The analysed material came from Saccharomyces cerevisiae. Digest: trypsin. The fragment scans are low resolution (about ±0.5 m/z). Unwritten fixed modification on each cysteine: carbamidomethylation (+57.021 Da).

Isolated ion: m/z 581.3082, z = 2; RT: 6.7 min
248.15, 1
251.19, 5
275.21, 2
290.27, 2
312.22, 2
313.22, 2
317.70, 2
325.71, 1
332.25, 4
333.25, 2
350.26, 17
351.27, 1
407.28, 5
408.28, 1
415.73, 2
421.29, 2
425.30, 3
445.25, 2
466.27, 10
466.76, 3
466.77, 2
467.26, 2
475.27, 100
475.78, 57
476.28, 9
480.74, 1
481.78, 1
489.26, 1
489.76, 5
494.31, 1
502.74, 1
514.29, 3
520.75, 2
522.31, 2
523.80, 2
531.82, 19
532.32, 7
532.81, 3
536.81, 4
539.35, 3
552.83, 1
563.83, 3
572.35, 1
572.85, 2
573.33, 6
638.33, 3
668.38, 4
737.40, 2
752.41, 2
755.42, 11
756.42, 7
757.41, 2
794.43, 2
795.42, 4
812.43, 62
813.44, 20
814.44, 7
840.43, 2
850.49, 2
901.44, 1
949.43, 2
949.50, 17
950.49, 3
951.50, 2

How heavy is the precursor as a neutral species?
First m/z − 1.00728, then × 2: 1160.602 Da.

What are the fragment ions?
y3 at 425.30; y4 at 539.35; y5 at 668.38; y6 at 755.42; y7 at 812.43; y8 at 949.50; y8^2+ at 475.27; y9^2+ at 531.82; b3 at 350.26; y7-NH3 at 795.42; b3-H2O at 332.25; a5 or y8-H2O^2+ at 466.27; b3 isotope at 351.27; y6 isotope at 756.42; y7 isotope at 813.44; y8 isotope at 950.49

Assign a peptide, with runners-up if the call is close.
1. VIHGSENLHR: 99%

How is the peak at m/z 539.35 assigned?
mz=539.35; ion=y4; description=the last 4 residues (NLHR), charge 1+

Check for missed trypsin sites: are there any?
Count: 0.

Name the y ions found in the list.
y3, y4, y5, y6, y7, y8 and y9.

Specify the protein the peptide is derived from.
Vacuolar basic amino acid transporter VSB1 (VSB1, P53273), residues 80 to 89.